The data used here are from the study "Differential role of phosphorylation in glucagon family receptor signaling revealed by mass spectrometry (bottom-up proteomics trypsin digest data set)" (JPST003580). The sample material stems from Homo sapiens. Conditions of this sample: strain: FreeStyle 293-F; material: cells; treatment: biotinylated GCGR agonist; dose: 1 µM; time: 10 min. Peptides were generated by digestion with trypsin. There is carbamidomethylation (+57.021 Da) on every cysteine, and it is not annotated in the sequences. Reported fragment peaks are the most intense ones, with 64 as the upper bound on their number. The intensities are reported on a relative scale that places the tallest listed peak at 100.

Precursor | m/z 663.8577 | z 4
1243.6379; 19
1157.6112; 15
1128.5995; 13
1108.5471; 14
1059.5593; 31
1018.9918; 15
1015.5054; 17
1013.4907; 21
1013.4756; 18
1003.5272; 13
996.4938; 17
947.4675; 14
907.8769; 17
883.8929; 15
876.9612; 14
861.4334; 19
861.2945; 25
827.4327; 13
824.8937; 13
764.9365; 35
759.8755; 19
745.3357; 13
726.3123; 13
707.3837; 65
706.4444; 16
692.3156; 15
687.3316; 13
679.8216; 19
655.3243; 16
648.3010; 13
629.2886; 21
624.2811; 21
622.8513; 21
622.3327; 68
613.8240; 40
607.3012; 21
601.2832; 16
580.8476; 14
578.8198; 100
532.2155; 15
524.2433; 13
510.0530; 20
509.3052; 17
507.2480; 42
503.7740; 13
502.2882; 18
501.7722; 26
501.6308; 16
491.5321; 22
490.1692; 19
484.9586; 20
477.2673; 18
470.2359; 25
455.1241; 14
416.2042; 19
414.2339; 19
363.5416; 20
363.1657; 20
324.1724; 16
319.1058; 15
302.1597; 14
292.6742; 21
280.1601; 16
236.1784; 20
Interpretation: AIGSSPLGSGEGLLGLSPGPNGHSHLLK (0.90)
PTMs: none
Molecular formula: C116H190N34O37
Bond coverage: 7 of 27
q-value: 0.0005
Protein match: Ribonucleoprotein PTB-binding 1 (RAVER1, Q8IY67)
Residues: 508-535
Measured neutral mass: 2651.402 Da
Ions assigned:
578.8198 y11++
622.3327 y12++
707.3837 y14++
613.8240 y12-NH3++
1059.5593 y10
501.7722 y9++
1013.4907 b12
1243.6379 y12
1108.5471 b13-H2O
827.4327 b10